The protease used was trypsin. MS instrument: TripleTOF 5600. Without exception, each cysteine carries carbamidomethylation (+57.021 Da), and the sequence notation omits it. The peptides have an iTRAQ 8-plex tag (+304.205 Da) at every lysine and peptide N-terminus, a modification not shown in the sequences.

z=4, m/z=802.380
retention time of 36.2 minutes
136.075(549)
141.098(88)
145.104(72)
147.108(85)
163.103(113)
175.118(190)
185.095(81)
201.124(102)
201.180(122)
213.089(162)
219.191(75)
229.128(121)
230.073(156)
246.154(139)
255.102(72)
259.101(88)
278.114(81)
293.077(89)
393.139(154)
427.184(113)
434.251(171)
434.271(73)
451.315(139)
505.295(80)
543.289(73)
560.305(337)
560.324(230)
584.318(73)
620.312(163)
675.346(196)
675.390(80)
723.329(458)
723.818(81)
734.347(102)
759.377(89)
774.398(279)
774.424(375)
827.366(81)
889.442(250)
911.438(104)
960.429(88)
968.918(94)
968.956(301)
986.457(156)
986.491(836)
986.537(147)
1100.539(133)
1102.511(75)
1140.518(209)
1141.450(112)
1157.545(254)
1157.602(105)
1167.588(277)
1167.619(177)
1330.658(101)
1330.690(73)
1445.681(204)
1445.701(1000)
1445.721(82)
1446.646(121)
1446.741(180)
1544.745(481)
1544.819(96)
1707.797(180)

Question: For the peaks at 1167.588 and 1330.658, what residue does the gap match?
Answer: The gap is 163.070, which matches tyrosine (Y), residue mass 163.063.

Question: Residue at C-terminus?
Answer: That is arginine (R).

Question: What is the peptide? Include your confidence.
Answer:
1. EADRIYDYDVYNDLGNPDVDNSLAR	0.99

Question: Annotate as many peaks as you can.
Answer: 136.075 Imm-Y, 175.118 y1, 201.124 internal SL, 229.128 y2-NH3, 246.154 y2, 278.114 internal YN, 393.139 internal YND, 427.184 internal PDVD, 434.251 b1, 505.295 b2, 543.289 y5-NH3, 560.324 y5, 620.312 b3, 675.346 y6, 774.398 y7, 889.442 y8, 911.438 b12²⁺, 960.429 b13-NH3²⁺, 968.956 b13²⁺, 986.491 y9, 1100.539 y10, 1102.511 b16-NH3²⁺, 1140.518 y11-NH3, 1157.545 y11, 1167.588 b7, 1330.658 b8, 1445.681 b9, 1544.745 b10, 1707.797 b11